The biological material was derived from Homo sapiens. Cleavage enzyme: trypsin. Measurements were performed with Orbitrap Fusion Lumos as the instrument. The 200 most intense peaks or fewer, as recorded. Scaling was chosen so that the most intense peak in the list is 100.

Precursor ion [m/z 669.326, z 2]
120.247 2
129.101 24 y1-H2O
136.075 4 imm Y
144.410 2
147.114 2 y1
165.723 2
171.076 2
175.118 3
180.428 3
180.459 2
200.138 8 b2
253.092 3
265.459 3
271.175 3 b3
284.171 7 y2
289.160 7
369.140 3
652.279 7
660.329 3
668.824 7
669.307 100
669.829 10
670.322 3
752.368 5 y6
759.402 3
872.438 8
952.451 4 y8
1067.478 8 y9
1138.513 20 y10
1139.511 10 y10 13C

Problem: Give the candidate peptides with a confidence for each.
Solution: {"AKADAEYYAAHK": "99%"}

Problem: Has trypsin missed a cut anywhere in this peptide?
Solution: Missed after K2; count 1.